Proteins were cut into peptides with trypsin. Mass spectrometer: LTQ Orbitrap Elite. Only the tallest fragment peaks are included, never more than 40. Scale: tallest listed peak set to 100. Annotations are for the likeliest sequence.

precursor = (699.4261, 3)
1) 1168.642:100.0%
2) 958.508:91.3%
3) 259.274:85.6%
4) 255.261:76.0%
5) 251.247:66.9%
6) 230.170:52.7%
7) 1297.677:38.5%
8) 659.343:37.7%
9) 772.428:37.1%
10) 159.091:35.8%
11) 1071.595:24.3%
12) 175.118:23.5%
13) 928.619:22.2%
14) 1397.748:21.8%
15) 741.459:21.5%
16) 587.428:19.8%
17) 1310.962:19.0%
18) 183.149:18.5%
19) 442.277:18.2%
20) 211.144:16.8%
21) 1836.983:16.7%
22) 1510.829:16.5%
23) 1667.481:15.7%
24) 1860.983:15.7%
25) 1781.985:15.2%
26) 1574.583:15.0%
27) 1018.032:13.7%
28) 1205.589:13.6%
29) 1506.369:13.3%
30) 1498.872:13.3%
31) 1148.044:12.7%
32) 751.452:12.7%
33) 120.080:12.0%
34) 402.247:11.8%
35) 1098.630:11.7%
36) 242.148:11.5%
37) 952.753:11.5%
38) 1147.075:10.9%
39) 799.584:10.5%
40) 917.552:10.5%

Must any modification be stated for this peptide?
Yes: a TMT 6/10/11-plex tag on the N-terminus and a TMT 6/10/11-plex tag on K1.

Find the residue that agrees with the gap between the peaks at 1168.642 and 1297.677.
Spacing 129.035 -> glutamate (E), residue mass 129.043.

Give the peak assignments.
175.118 is y1 +R, 402.247 is y3 +LN, 659.343 is y5 +QE, 772.428 is y6 +L, 958.508 is y7 +W, 1071.595 is y8 +I, 1168.642 is y9 +P, 1297.677 is y10 +E, 587.428 is b1 +(tmt)-K(tmt), 799.584 is b3 +IV, 928.619 is b4 +E, 183.149 is PI-CO internal, 211.144 is PI internal, 242.148 is LQ internal, 159.091 is imm(W), 230.170 is intact tag

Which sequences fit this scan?
1. (tmt)-K(tmt)IVEPIWLQELNR (99%)